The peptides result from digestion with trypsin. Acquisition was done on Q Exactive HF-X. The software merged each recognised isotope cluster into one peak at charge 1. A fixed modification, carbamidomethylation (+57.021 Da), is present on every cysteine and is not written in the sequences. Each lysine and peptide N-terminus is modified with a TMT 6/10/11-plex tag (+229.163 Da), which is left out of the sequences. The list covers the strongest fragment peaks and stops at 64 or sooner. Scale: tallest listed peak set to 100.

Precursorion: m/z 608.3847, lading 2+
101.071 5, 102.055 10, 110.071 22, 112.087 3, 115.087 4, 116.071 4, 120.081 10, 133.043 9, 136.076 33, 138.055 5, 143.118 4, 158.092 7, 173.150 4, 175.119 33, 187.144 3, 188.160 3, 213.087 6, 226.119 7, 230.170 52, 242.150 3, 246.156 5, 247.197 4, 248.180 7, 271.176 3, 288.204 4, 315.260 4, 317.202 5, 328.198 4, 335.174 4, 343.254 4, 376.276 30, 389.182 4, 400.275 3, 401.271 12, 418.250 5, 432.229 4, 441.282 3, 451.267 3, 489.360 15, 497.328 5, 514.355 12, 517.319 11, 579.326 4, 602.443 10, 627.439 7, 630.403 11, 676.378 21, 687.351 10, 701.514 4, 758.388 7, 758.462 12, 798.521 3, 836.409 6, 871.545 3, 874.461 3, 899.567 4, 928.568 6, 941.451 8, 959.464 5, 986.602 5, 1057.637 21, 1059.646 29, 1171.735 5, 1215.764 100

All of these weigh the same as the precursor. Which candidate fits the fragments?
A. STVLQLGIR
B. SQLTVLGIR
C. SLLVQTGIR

Pick A, STVLQLGIR. Tally of matched b and y ions: 11 for A, 7 for B and 6 for C.

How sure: near certain
Peak identities: immonium Q (101.071), immonium R-17 (112.087), y1-17 (158.092), y1 (175.119), whole tag (230.170), y2-17 (271.176), y2 (288.204), b1 (317.202), y3-17 (328.198), b2 (418.250), y4-17 (441.282), b3 (517.319), b4 (630.403), b5 (758.462), y7 (798.521), b6 (871.545), y8 (899.567), b7 (928.568), precursor (1215.764)